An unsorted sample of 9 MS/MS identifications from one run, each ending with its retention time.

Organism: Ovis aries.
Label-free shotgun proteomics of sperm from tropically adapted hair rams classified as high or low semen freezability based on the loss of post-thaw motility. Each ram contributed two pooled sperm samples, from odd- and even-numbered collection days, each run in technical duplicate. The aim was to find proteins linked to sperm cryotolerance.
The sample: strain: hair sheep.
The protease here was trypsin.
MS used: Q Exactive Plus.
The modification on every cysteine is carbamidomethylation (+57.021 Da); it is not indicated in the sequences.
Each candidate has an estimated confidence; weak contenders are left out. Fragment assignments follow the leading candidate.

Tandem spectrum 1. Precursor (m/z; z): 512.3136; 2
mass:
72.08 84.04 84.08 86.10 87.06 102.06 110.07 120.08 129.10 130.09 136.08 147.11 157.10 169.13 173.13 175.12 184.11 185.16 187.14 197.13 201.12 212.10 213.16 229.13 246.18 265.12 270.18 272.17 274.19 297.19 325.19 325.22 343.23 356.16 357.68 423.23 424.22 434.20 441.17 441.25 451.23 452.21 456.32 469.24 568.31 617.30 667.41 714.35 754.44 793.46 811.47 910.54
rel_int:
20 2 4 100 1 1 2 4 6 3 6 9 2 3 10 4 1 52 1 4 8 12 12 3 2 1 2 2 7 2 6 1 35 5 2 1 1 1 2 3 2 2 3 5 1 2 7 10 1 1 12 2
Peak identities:
147.11,y1+
246.18,y2+
343.23,y3+
456.32,y4+
667.41,y6+
754.44,y7+
811.47,y8+
910.54,y9+
213.16,b2+
270.18,b3+
568.31,b6+
129.10,y1-H2O+
130.09,y1-NH3+
325.22,y3-H2O+
793.46,y8-H2O+
185.16,a2+
157.10,internal VG
169.13,internal PV-CO
184.11,internal PN-CO
197.13,internal PV
212.10,internal PN
325.19,internal PNI
356.16,internal GSPN
72.08,Imm-V
84.08,Imm-K-NH3
86.10,Imm-L/I
87.06,Imm-N
Proposed sequence: IVGSPNIPVK, confident, 99%
Elution time: 31.7 minutes

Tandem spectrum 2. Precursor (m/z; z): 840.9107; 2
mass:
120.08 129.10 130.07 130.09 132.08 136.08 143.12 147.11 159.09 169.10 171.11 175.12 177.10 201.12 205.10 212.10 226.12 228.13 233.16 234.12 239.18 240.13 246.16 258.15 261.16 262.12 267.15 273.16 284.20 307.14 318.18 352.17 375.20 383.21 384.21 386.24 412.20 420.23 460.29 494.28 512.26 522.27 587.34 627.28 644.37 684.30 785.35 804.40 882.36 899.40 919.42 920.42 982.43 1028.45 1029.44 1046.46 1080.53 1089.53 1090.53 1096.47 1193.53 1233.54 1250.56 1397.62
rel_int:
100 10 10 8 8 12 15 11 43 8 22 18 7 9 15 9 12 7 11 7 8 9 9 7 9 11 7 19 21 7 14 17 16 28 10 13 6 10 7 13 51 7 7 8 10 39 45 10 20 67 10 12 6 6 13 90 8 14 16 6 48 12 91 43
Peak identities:
175.12,y1+
246.16,y2+
383.21,y3+
512.26,y4+
627.28,y5+
684.30,y6+
785.35,y7+
899.40,y8+
1046.46,y9+
1193.53,y10+
1250.56,y11+
1397.62,y12+
171.11,b2+
284.20,b3+
882.36,y8-NH3+
1028.45,y9-H2O+
1029.44,y9-NH3+
143.12,a2+
177.10,internal FG-CO
205.10,internal FG
233.16,internal IF-CO
234.12,internal FN-CO
261.16,internal IF
262.12,internal FN
318.18,internal GIF
352.17,internal FGF
375.20,internal GIFG
120.08,Imm-F
Proposed sequence: LGIFGFFNTGDEHAR, confident, 99%
Elution time: 77.0 minutes

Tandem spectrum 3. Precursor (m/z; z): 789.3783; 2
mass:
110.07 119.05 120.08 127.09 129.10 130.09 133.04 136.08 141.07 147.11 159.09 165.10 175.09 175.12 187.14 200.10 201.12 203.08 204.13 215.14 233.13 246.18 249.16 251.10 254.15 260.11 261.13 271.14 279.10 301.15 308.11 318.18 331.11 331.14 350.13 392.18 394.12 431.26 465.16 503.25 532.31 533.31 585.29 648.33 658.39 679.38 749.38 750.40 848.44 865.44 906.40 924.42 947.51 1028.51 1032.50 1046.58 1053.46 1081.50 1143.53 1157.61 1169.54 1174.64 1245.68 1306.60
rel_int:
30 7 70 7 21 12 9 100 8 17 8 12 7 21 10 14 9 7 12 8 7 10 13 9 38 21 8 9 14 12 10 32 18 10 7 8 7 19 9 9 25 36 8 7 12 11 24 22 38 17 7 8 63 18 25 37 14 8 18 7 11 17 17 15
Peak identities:
147.11,y1+
204.13,y2+
318.18,y3+
431.26,y4+
532.31,y5+
679.38,y6+
750.40,y7+
865.44,y8+
1028.51,y9+
1143.53,y10+
1306.60,y11+
129.10,y1-H2O+
130.09,y1-NH3+
301.15,y3-NH3+
141.07,b2-H2O+
254.15,b3-H2O+
350.13,internal YDA
392.18,internal IYD
394.12,internal DYD
465.16,internal DYDA
120.08,Imm-F
136.08,Imm-Y
Proposed sequence: GTIYDYDAFTLNGK, confident, 99%
Elution time: 59.3 minutes

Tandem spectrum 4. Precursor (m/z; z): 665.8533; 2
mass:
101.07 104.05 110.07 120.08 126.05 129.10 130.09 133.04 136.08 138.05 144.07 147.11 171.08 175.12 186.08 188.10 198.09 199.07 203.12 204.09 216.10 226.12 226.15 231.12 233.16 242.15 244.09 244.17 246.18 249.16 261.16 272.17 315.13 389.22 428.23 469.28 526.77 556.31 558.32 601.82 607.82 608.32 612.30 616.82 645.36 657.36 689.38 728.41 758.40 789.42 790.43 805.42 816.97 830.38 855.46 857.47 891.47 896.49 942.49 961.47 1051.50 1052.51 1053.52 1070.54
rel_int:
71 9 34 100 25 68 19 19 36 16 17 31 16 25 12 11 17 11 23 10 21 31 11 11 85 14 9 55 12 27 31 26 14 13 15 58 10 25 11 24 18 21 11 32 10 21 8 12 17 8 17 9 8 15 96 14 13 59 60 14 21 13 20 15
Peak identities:
147.11,y1+
244.17,y2+
469.28,y4+
556.31,y5+
657.36,y6+
758.40,y7+
855.46,y8+
428.23,y8++
942.49,y9+
1070.54,y10+
261.16,b2+
389.22,b3+
129.10,y1-H2O+
130.09,y1-NH3+
226.15,y2-H2O+
1053.52,y10-NH3+
526.77,y10-H2O++
233.16,a2+
188.10,internal QS-CO
198.09,internal QS-H2O
216.10,internal QS
226.12,internal PQ
242.15,internal LQ
612.30,internal PTTSPQ
101.07,Imm-Q
120.08,Imm-F
Proposed sequence: FLQSPTTSPQPK, confident, 99%
Elution time: 30.2 minutes

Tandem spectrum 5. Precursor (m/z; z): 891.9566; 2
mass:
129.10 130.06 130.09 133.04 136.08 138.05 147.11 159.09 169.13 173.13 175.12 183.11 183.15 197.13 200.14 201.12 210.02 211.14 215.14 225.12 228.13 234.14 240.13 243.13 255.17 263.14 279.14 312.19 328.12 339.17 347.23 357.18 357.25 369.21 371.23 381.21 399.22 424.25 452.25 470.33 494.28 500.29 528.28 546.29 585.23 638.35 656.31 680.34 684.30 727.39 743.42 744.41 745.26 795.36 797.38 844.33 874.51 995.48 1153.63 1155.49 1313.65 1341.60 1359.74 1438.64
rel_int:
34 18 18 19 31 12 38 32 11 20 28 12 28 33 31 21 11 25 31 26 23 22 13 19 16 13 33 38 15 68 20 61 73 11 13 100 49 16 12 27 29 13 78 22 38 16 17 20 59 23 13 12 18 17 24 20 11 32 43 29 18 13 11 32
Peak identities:
147.11,y1+
357.25,y3+
470.33,y4+
1153.63,y10+
1313.65,y11+
243.13,b2+
357.18,b3+
129.10,y1-H2O+
130.09,y1-NH3+
225.12,b2-H2O+
339.17,b3-H2O+
452.25,b4-H2O+
215.14,a2+
328.12,internal PDD
585.23,internal PDDWA
684.30,internal PDDWAV
133.04,Imm-C(cam)
159.09,Imm-W
Proposed sequence: ELNICPDDWAVIPIK, confident, 99%
Elution time: 86.1 minutes

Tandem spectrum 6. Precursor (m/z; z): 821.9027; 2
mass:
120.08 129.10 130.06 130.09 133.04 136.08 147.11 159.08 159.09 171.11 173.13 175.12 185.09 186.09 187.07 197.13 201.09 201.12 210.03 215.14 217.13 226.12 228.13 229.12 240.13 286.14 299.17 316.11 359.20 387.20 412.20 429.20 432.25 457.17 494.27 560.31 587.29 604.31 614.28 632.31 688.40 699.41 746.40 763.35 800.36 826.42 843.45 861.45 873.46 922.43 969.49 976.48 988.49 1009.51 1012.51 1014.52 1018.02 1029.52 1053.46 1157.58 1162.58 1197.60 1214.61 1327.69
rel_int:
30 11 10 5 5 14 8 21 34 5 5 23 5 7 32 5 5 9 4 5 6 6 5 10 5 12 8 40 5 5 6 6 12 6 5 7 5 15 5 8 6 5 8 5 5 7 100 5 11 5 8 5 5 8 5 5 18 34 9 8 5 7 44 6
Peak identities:
175.12,y1+
432.25,y4+
560.31,y5+
746.40,y6+
843.45,y7+
1029.52,y8+
1157.58,y9+
1214.61,y10+
1327.69,y11+
187.07,b2+
316.11,b3+
429.20,b4+
800.36,b7+
826.42,y7-NH3+
1012.51,y8-NH3+
159.08,a2+
171.11,internal IG
173.13,internal SL-CO
186.09,internal GQ
201.09,internal AE
201.12,internal SL
299.17,internal IGQ
412.20,internal QWP
159.09,Imm-W
Proposed sequence: DAEIGQWPWQGSLR, confident, 99%
Elution time: 74.3 minutes

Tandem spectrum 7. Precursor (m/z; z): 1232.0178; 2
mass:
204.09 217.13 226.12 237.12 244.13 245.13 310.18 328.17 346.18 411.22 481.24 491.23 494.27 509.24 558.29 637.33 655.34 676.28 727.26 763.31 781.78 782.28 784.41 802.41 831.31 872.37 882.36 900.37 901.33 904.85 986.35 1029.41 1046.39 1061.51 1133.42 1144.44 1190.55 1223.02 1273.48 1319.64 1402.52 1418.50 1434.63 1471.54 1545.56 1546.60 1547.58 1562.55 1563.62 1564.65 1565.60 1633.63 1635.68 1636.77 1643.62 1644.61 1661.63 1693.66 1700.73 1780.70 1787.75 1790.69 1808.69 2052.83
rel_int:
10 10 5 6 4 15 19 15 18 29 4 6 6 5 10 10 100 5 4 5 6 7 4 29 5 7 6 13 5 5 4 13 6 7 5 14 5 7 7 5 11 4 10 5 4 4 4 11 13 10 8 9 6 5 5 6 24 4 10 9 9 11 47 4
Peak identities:
310.18,y2+
411.22,y3+
558.29,y4+
655.34,y5+
802.41,y6+
1061.51,y8+
1190.55,y9+
1434.63,y11+
1700.73,y13+
1787.75,y14+
244.13,b2+
676.28,b6+
763.31,b7+
900.37,b8+
1029.41,b9+
1144.44,b10+
1273.48,b11+
1402.52,b12+
1562.55,b13+
781.78,b13++
1661.63,b14+
831.31,b14++
1808.69,b15+
904.85,b15++
2052.83,b17+
637.33,y5-H2O+
784.41,y6-H2O+
226.12,b2-H2O+
882.36,b8-H2O+
1643.62,b14-H2O+
1644.61,b14-NH3+
1790.69,b15-H2O+
872.37,a8+
1633.63,a14+
1780.70,a15+
1223.02,precursor-H2O++
217.13,internal FP-CO
245.13,internal FP
328.17,internal PFT-H2O
346.18,internal PFT
509.24,internal PFTY
782.28,b13++ isotope
Proposed sequence: DKSSEESHEDEECVFPFTYK, confident, 98%
Elution time: 47.9 minutes

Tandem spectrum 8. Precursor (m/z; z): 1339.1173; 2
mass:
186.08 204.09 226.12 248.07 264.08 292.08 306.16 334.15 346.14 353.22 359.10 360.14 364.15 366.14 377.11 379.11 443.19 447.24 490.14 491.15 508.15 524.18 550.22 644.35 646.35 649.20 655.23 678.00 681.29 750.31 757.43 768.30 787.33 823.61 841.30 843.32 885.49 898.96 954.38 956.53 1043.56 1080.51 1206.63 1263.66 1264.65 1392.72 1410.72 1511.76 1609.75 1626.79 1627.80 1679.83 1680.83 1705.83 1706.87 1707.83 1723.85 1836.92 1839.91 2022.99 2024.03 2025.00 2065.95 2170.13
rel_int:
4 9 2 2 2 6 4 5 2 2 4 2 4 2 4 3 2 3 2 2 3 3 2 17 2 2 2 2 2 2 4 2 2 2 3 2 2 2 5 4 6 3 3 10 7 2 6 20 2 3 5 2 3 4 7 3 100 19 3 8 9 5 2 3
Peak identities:
306.16,y2+
644.35,y5+
757.43,y6+
885.49,y7+
956.53,y8+
1043.56,y9+
1206.63,y10+
1263.66,y11+
1410.72,y12+
1511.76,y13+
1626.79,y14+
1723.85,y15+
1836.92,y16+
2022.99,y17+
292.08,b2+
379.11,b3+
508.15,b4+
655.23,b5+
841.30,b6+
954.38,b7+
1392.72,y12-H2O+
1609.75,y14-NH3+
1705.83,y15-H2O+
490.14,b4-H2O+
264.08,a2+
226.12,internal PQ
248.07,internal CS
334.15,internal FW
346.14,internal SEF-H2O
359.10,internal CSE-H2O
364.15,internal SEF
377.11,internal CSE
447.24,internal FWL
524.18,internal CSEF
681.29,internal PDTFGY
1627.80,y14+ isotope
Proposed sequence: MCSEFWLPDTFGYSAQLPQIMR, confident, 99%
Elution time: 109.2 minutes

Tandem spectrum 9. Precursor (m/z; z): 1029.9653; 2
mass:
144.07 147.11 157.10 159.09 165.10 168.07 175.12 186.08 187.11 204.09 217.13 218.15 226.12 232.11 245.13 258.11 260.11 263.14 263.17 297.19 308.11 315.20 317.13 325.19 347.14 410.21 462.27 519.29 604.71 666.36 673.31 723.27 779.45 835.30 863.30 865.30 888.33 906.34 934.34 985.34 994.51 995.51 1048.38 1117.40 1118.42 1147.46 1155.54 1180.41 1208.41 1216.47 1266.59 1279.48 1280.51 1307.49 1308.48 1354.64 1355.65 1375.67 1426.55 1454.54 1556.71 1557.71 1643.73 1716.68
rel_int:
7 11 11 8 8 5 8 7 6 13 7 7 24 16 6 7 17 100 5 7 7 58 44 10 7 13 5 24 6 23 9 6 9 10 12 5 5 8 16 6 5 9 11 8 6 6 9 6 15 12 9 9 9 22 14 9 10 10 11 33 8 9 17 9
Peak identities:
147.11,y1+
218.15,y2+
315.20,y3+
462.27,y4+
519.29,y5+
666.36,y6+
779.45,y7+
995.51,y9+
1155.54,y10+
1354.64,y12+
1556.71,y14+
1643.73,y15+
157.10,b2+
317.13,b3+
297.19,y3-H2O+
1266.59,y11-NH3+
347.14,internal CVS
1355.65,y12+ isotope
1557.71,y14+ isotope
Proposed sequence: GVCVSSDAQCSEIFGFPAK, confident, 99%
Elution time: 61.6 minutes